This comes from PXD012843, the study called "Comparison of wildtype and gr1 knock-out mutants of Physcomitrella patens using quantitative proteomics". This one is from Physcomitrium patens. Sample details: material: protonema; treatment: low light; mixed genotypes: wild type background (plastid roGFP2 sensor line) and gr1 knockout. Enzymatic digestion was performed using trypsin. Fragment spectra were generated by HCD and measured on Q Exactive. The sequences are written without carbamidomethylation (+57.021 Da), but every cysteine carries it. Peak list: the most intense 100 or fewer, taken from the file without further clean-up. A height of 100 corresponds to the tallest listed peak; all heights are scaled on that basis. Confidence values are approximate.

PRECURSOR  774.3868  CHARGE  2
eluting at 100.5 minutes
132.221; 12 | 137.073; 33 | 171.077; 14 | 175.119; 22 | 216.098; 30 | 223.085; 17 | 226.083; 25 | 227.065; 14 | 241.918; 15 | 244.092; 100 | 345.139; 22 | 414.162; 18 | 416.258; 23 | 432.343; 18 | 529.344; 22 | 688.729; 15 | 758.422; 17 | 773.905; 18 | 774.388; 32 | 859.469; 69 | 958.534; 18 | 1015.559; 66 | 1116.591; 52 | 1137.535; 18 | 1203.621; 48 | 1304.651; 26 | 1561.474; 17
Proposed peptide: NETSTGVTNDIGAIR
Probability correct: 0.99
Formula: C62H106N20O26
Theoretical neutral mass: 1546.7587 Da
Intensity explained: 77%
Bonds covered: 10 of 14
Protein's organism: Physcomitrium patens
Measured neutral mass: 1546.759 Da
Specificity: one end was not made by the enzyme
Identified fragments:
175.119	y1
216.098	a2
226.083	b2-H2O
227.065	b2-NH3
244.092	b2
345.139	b3
414.162	b4-H2O
416.258	y4
529.344	y5
758.422	y7
774.388	precursor^2
859.469	y8
958.534	y9
1015.559	y10
1116.591	y11
1203.621	y12
1304.651	y13